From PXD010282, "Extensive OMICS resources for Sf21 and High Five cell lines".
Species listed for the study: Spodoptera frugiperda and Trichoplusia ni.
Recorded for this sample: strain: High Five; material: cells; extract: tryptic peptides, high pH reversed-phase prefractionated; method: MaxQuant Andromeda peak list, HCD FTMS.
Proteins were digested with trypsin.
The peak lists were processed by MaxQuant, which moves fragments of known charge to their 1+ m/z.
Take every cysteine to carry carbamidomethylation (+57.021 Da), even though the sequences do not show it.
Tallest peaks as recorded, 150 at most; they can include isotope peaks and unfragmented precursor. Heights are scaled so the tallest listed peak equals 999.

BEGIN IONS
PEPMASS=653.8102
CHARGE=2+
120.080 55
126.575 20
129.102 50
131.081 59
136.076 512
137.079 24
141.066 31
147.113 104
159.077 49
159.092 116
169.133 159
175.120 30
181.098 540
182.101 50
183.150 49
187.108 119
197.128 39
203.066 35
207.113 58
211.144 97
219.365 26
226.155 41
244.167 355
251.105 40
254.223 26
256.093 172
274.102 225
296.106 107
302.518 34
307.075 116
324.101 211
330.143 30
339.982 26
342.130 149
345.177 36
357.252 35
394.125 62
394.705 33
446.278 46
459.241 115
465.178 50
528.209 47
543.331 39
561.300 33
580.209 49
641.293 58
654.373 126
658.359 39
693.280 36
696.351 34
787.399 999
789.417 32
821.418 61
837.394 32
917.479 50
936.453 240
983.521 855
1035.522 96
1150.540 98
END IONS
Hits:
* YCPVPEDWLK, probability 99%
Elemental formula: C61H87N13O17S | Calculated mass: 1305.6064 Da | Matched intensity: 50% | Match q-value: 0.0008 | From protein: Uncharacterized protein LOC113504486 (LOC113504486, A0A7E5WPF0) | Organism: Trichoplusia ni | Measured neutral mass: 1305.606 Da | Stretches of unproven order: Y1-C2, P3-V4, P5-E6, W8-L9
Assignments: y6 = 787.399 | y8 = 983.521 | imm Y = 136.076 | b2 = 324.101 | int PV-CO = 169.133 | int PED = 342.130 | imm W = 159.092 | a2 = 296.106 | y1 = 147.113 | int PEDWL = 641.293 | y1-H2O = 129.102 | int PEDW = 528.209 | y3 = 446.278 | int PV = 197.128 | y4 = 561.300 | imm Y isotope = 137.079